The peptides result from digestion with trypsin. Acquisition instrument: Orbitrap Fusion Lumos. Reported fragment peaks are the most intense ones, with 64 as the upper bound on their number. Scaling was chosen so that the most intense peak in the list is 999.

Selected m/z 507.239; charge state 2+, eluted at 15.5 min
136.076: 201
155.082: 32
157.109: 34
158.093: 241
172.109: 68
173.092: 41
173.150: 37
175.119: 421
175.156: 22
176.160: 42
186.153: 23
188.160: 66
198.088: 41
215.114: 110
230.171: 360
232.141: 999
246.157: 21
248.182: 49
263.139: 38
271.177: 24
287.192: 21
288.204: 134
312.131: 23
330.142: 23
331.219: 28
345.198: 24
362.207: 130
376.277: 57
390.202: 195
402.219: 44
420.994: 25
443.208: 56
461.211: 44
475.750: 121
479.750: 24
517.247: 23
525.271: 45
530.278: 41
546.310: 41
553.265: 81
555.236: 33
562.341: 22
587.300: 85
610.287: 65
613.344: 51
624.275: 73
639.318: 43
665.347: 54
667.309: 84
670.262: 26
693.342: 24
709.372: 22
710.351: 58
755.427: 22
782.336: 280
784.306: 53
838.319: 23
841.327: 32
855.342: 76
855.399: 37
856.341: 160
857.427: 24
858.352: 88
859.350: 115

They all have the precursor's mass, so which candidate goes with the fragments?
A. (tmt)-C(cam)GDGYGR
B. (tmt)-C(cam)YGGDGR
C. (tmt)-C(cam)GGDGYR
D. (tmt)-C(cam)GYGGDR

Answer: B

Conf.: 0.98
Matched peaks: 136.08 is imm. Y; 157.11 is y1-H2O; 158.09 is y1-NH3; 175.12 is y1; 215.11 is y2-NH3; 230.17 is cleaved tag; 232.14 is y2; 330.14 is y3-NH3; 362.21 is a1; 390.20 is b1; 461.21 is y5; 525.27 is a2; 553.27 is b2; 610.29 is b3; 624.28 is y6; 639.32 is a4; 667.31 is b4; 782.34 is b5